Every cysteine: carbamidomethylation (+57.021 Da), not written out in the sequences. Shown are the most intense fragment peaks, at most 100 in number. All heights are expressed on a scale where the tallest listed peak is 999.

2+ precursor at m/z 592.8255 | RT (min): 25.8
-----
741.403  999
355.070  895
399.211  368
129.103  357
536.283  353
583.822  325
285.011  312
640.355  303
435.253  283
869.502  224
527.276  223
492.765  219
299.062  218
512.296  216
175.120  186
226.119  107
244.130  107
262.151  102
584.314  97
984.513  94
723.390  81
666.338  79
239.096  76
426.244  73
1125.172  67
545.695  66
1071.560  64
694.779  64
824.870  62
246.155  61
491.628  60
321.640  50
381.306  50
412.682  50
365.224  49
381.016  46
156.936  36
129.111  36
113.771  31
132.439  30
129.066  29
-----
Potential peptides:
* LSDKTQLHSR	almost certain, 99%
Elemental formula: C49H85N17O17 | Precursor mass error: +4.6 ppm | Share of listed intensity explained: 56% | Bond coverage: 9 of 9 | Measured neutral mass: 1183.636 Da
Peak identities:
175.120,y1
244.130,internal DK
262.151,y2
399.211,y3
426.244,y7-H2O(2+)
435.253,y7(2+)
492.765,y8(2+)
512.296,y4
536.283,y9(2+)
583.822,precursor-H2O(2+)
584.314,precursor-NH3(2+)
640.355,y5
723.390,y6-H2O
741.403,y6
869.502,y7
1071.560,y9

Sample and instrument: The origin of the sample is Homo sapiens. Peptide fragmentation: HCD.